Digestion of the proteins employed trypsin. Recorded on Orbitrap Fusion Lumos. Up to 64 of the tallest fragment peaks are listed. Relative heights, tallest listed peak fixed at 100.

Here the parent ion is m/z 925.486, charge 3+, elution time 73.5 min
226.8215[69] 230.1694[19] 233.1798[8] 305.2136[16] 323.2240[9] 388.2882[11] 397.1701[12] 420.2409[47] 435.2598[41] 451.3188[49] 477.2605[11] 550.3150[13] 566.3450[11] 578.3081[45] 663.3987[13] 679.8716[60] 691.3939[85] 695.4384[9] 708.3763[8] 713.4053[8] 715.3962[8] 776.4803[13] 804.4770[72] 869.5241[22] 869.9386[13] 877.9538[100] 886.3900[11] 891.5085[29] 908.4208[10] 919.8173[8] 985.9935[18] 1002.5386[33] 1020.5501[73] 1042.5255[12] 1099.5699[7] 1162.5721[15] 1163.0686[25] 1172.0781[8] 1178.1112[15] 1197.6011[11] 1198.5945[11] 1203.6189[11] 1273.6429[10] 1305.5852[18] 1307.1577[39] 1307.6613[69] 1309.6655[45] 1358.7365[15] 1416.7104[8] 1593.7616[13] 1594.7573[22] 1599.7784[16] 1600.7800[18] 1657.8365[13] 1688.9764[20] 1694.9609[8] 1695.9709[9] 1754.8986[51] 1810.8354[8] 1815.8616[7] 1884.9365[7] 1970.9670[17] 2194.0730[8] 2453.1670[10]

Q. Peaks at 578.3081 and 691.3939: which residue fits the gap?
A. The spacing comes out at 113.0858. That corresponds to leucine or isoleucine (L/I), residue mass 113.0841.

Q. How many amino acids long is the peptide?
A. Length: 19 residues.

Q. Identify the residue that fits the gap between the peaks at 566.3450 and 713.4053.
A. gap=147.0603; residue=phenylalanine (F); residue mass=147.0684

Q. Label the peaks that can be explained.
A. 451.32 is y_1+, 566.35 is y_2+, 713.41 is y_3+, 435.26 is y_4++, 1358.74 is y_8+, 679.87 is y_8++, 1657.84 is y_11+, 1754.90 is y_12+, 877.95 is y_12++, 1970.97 is y_14+, 985.99 is y_14++, 1042.53 is y_15++, 1178.11 is y_18++, 420.24 is b_1+, 477.26 is b_2+, 578.31 is b_3+, 691.39 is b_4+, 804.48 is b_5+, 891.51 is b_6+, 1020.55 is b_7+, 1416.71 is b_11+, 1162.57 is b_18++, 1002.54 is b_7-H2O+, 550.32 is a_3+, 663.40 is a_4+, 776.48 is a_5+, 919.82 is parent-NH3+++, 397.17 is PPSD internal, 305.21 is tag ion, 1163.07 is b_18++ isotope

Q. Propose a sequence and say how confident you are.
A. (+304.21)-DGTLISEPPSDFQVDRFDK(+304.21)
Probability correct: 0.99

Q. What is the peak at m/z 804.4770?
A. The identity of the m/z 804.4770 peak is b_5+: the first 5 residues (DGTLI), charge 1+.